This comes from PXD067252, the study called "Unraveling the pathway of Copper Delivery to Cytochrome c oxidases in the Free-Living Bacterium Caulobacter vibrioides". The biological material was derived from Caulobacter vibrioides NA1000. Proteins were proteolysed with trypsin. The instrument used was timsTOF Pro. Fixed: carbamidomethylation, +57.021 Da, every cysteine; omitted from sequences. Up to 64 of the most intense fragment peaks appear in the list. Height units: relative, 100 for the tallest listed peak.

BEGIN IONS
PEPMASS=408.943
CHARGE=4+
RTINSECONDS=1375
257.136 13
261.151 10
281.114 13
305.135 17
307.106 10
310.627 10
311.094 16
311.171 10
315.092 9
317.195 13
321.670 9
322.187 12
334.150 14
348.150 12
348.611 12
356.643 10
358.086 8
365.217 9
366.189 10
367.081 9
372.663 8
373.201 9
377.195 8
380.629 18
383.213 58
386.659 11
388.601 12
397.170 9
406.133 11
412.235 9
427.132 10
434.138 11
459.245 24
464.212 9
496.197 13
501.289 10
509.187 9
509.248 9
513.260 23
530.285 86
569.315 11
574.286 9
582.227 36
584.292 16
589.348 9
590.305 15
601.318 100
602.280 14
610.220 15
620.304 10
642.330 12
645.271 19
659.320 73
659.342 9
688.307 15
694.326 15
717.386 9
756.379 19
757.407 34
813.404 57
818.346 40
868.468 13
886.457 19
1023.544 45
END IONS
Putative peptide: DGDNAHPIGPEFAHR (0.90)
Chemical formula: C70H101N23O23 | Calculated mass: 1631.7441 Da | Intensity explained: 37% | Bonds covered: 6 of 14 | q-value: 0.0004 | Protein's organism: Caulobacter vibrioides | Observed mass: 1631.743 Da | Order not shown by the fragments: D1-H6, P7-I8, A13-R15
Peak labels:
257.136: y4-NH3²⁺
365.217: int PIGP
366.189: y3-NH3
383.213: y3
513.260: y4-NH3
530.285: y4
582.227: a6
610.220: b6
659.320: y5
756.379: y6
813.404: y7
1023.544: y9